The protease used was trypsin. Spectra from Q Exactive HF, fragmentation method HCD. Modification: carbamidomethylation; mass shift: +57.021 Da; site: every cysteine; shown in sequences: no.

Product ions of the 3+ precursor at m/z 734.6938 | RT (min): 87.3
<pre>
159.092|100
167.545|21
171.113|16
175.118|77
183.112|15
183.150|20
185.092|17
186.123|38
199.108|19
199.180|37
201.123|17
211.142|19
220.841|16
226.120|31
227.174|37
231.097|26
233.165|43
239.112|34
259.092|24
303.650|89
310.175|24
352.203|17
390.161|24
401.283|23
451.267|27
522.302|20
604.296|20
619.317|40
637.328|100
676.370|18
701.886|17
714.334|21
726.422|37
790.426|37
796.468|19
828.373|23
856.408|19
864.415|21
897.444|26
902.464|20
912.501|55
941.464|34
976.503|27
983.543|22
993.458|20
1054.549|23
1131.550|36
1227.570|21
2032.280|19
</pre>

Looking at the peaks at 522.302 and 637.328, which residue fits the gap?
A residue mass of 115.027, that of aspartate (D), matches the observed gap of 115.026.

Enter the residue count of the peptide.
The peptide has 18 residues.

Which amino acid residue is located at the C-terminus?
R, arginine.

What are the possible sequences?
HTLVADPYEEAWNQM(ox)LLR
Match confidence: 99%
Close rivals: none

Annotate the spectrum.
* 159.092 = W immonium
* 175.118 = y1
* 239.112 = b2
* 352.203 = b3
* 401.283 = y3
* 451.267 = b4
* 522.302 = b5
* 619.317 = b6-18
* 637.328 = b6
* 676.370 = y5
* 726.422 = y6-64
* 790.426 = y6
* 897.444 = b8
* 912.501 = y7-64
* 976.503 = y7
* 983.543 = y8-64